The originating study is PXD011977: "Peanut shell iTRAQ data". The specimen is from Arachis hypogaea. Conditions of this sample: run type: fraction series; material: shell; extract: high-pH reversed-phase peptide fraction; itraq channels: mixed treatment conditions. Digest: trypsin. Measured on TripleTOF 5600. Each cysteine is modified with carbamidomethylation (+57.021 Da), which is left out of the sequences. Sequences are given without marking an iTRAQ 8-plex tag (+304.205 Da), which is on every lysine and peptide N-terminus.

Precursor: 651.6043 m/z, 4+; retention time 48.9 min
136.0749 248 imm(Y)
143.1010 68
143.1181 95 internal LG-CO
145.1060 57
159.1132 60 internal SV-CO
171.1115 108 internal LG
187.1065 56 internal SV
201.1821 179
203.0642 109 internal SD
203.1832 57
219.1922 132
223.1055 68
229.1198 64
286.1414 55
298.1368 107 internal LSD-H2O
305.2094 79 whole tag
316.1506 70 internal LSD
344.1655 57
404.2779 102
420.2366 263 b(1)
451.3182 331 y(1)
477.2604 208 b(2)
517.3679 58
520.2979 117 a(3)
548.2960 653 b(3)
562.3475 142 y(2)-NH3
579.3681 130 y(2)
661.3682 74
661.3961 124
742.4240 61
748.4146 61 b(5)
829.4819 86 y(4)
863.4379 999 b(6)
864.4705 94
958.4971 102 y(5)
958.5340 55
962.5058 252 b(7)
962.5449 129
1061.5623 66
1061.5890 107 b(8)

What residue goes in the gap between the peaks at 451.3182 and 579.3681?
Gap 128.0499: glutamine (Q), residue mass 128.0586.

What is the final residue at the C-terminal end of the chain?
Lysine, symbol K.

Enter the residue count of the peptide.
It contains 19 residues.

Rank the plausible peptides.
DGALSDVVLGLDSVESYQK
Confidence: 0.99

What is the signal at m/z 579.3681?
m/z 579.3681 is assigned as y(2), that is, the last 2 residues (QK), charge 1+.

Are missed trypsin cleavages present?
Zero.